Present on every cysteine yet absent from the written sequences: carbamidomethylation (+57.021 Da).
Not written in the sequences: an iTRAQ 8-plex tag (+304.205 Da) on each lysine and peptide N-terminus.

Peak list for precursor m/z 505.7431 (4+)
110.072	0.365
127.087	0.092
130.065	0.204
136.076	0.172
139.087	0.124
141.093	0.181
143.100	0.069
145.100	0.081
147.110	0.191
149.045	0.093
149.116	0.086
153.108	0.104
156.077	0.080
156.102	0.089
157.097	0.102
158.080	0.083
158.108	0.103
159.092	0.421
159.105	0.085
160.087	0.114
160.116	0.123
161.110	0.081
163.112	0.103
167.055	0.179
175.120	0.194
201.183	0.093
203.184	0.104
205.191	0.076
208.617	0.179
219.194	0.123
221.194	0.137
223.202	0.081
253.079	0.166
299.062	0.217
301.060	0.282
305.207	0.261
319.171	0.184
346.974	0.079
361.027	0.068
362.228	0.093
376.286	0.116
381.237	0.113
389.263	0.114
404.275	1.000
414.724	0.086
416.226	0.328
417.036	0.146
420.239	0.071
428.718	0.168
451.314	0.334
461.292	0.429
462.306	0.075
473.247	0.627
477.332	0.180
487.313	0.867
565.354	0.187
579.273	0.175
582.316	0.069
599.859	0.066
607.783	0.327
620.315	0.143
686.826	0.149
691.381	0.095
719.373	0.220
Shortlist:
1. GYGHHWDGWFGPSGR (prob. 0.99)
Calculated monoisotopic mass: 2018.9443 Da
Precursor mass error: -0.5 ppm
Share of listed intensity explained: 33%
Bond coverage: 11 of 14
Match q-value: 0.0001
Organism: Penaeus vannamei
Termini: one end was not made by the enzyme
Labelled peaks:
473.25  y5
159.09  Imm-W
110.07  Imm-H
416.23  y4
607.78  b8^2
719.37  b4
175.12  y1
319.17  y3
208.62  y4^2
579.27  b7^2
136.08  Imm-Y
428.72  b5^2
620.32  y6
160.09  y3^2
691.38  a4
362.23  b1
582.32  b3

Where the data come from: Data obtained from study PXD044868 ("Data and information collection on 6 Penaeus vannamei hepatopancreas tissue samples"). Species sampled: Penaeus vannamei. Protease used: trypsin. Acquisition instrument: Q Exactive HF.